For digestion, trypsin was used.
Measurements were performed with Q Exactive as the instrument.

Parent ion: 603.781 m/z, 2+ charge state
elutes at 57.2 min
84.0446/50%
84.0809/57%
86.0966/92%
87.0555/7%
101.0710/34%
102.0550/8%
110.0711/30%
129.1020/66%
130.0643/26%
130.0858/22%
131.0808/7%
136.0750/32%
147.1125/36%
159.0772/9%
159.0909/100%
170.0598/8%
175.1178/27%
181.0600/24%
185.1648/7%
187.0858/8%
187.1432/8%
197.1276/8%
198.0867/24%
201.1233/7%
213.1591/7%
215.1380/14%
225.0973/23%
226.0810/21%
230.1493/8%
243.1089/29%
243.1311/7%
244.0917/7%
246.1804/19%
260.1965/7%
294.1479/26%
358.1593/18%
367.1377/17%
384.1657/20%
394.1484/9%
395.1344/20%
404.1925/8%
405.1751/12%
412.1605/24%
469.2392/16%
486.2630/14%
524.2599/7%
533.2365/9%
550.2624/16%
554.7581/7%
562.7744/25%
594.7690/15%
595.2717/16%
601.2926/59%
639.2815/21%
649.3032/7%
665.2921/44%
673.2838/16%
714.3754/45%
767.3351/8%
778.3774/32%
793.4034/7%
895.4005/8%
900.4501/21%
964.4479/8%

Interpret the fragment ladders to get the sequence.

The neutral mass of the precursor (m/z 603.781, 2+) is 1205.547 Da.

y ions: C-terminus first, starting mass water plus a proton (19.018):
y1 147.1125: +128.0947 = K
y2 294.1479: +147.0354 = M(+15.99)
y4 550.2624: +256.1145 = perhaps Q + Q
y5 665.2921: +115.0297 = D
y6 778.3774: +113.0853 = L/I
y7 964.4479: +186.0705 = W
From the end of the y ladder to the whole peptide (MH+): 242.11 = maybe E + L/I, or N + Q; order not shown

These singly charged ions give only part of the sequence: {242.11}WLD{256.1145}M(ox)K. L stands for leucine or isoleucine, which have the same mass.

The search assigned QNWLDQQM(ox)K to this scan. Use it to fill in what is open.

QN accounts for the 242.11 gap (calc. 242.102).
QQ accounts for the 256.1145 gap (calc. 256.117).
Whole peptide: calculated 1205.550 Da, measured 1205.547.

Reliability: 99%
What each peak is: imm. Q-NH3 = 84.0446, imm. K-NH3 = 84.0809, imm. L/I = 86.0966, imm. N = 87.0555, a(1) = 101.0710, y(1)-H2O = 129.1020, y(1)-NH3 = 130.0858, y(1) = 147.1125, imm. W = 159.0909, b(2)-H2O = 225.0973, b(2)-NH3 = 226.0810, y(2)-CH4SO = 230.1493, b(2) = 243.1089, internal-DQ = 244.0917, y(2) = 294.1479, y(3)-H2O = 404.1925, y(3)-NH3 = 405.1751, b(3)-NH3 = 412.1605, y(4)-CH4SO = 486.2630, b(4)-H2O = 524.2599, y(4)-NH3 = 533.2365, y(4) = 550.2624, parent-NH3 2+ = 595.2717, y(5)-CH4SO = 601.2926, b(5)-H2O = 639.2815, y(5) = 665.2921, y(6)-CH4SO = 714.3754, y(6) = 778.3774, b(7)-H2O = 895.4005, y(7)-CH4SO = 900.4501, y(7) = 964.4479